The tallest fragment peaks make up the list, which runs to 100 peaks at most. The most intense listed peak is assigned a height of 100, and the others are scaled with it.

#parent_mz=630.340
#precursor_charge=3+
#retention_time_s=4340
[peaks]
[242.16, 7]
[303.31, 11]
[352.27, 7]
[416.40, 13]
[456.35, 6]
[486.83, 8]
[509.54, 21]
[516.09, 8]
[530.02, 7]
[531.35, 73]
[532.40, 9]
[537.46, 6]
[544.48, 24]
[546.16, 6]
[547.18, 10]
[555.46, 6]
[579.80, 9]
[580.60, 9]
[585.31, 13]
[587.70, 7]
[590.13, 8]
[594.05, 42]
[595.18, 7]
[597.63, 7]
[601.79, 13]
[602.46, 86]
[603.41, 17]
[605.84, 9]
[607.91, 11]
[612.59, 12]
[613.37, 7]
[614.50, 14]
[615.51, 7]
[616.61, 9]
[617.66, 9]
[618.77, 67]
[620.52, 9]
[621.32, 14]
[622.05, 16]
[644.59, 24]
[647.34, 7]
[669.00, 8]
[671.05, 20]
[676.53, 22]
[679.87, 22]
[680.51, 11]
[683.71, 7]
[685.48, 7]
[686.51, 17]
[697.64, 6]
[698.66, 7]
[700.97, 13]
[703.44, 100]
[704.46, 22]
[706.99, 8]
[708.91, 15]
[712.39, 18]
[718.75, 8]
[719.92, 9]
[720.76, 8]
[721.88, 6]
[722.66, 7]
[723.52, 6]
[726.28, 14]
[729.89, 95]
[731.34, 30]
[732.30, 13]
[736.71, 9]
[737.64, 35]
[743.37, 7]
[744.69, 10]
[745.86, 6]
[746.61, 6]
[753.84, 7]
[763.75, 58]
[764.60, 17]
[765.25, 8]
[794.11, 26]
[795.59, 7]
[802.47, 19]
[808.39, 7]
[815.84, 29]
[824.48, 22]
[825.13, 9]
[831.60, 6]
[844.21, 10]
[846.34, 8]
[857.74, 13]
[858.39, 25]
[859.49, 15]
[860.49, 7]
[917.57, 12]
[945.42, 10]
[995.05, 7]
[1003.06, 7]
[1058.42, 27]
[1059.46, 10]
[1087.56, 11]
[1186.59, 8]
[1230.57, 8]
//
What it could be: {"LKPEEYVLDVTADLQR": "99%"}
Modified residues: none
Theoretical neutral mass: 1887.9942 Da
Matched intensity: 41%
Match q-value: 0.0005
Precursor neutral mass: 1887.998 Da
Order taken from the database: L1-K2, P3-V7
Peak assignments: {"y2": 303.31, "y3": 416.40, "y4": 531.35, "y5": 602.46, "y6": 703.44, "y6++": 352.27, "y7": 802.47, "y8": 917.57, "y9++": 516.09, "y14++": 824.48, "b2": 242.16, "b8++": 486.83, "b9": 1087.56, "b9++": 544.48, "b10": 1186.59, "b10++": 594.05, "b11++": 644.59, "b12++": 679.87, "b13++": 737.64, "b14++": 794.11, "b15++": 858.39, "y6-H2O": 685.48, "b6-NH3": 743.37, "b12-H2O++": 671.05, "y4 M+1": 532.40, "y5 M+1": 603.41, "y6 M+1": 704.46}

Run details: Sample from Magallana gigas. The sample: material: gill mitochondria. Peptides were generated by digestion with trypsin. The fragmentation method was CID. Expect fragment mass errors of up to 0.5 m/z.